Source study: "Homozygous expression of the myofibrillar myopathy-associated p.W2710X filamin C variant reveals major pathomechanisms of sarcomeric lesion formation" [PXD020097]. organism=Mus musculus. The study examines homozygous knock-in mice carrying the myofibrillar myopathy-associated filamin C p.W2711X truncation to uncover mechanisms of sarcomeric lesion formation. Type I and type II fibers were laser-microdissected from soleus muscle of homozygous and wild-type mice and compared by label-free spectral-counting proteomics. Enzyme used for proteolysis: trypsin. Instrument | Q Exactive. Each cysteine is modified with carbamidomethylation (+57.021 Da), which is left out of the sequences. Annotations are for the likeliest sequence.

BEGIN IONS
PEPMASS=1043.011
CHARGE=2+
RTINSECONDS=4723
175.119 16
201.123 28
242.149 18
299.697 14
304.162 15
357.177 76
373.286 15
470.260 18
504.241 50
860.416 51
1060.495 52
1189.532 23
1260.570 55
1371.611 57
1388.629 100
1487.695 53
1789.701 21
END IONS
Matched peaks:
y1 +R: 175.119
y2 +E: 304.162
y4 +AE: 504.241
y8: 860.416
y10 +AE: 1060.495
y11 +E: 1189.532
y12 +A: 1260.570
y13 +Q: 1388.629
y14 +V: 1487.695
b3 +DLQ: 357.177
b4 +L: 470.260
y13-NH3: 1371.611
a2: 201.123
int. LQ: 242.149
Candidates:
#1 DLQLQVQAEAEGLADAEER (0.99)
Formula: C86H141N25O35; Theoretical neutral mass: 2084.0022 Da; Intensity explained: 93%; Bond coverage: 11 of 18; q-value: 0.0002; Protein: Myosin-2 (Myh2, G3UW82); Position in protein: 893-911